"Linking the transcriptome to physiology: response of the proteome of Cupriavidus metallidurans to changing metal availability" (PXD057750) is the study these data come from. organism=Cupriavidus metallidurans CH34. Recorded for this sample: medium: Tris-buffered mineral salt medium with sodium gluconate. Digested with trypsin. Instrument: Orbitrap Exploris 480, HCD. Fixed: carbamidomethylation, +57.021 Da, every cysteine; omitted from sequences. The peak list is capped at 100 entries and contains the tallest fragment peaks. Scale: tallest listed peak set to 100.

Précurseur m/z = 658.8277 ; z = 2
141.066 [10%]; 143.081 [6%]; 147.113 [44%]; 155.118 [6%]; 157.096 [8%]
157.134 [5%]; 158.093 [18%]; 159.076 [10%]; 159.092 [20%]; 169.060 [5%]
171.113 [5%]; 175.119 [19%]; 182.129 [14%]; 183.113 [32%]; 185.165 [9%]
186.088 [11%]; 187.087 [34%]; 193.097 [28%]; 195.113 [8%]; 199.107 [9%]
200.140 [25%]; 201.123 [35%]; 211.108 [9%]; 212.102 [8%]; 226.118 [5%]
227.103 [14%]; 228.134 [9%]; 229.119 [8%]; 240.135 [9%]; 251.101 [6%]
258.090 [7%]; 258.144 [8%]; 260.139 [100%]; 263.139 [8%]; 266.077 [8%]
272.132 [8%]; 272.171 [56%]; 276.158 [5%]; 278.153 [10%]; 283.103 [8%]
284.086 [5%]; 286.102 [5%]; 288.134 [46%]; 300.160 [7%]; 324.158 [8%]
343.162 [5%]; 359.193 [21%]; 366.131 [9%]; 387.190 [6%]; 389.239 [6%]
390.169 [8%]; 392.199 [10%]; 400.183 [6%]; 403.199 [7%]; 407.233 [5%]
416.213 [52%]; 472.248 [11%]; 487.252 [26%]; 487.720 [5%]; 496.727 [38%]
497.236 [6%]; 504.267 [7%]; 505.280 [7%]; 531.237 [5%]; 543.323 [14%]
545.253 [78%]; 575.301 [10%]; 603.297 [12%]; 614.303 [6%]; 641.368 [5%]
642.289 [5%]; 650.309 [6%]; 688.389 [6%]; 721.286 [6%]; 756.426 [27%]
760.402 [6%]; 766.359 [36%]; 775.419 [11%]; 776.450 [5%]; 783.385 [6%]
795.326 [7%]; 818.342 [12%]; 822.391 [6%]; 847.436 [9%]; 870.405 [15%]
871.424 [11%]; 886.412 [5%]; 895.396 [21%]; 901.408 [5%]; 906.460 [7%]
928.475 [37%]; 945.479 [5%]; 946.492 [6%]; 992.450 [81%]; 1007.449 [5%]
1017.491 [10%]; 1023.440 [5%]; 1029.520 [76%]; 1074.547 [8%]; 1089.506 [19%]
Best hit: TWTGDVGLAGPDK - confident, 99%
Modified residues: none | Chemical formula: C58H89N15O20 | Cleavages seen: 7 of 12 | Protein match: DUF1254 domain-containing protein (Rmet_4999, Q1LDB5) | Position in protein: 154-166 | Taxon: Cupriavidus metallidurans | Observed mass: 1315.641 Da | Order not shown by the fragments: T1-W2, G4-D5, V6-L8, P11-D12
Explained peaks: 260.14 [a2]; 1029.52 [y11]; 416.21 [y4]; 288.13 [b2]; 147.11 [y1]; 928.48 [y10]; 756.43 [y8]; 487.25 [y5]; 359.19 [y3]; 159.09 [immonium W]; 650.31 [parent-NH3 2+]; 226.12 [int. AGP]; 642.29 [b6-H2O]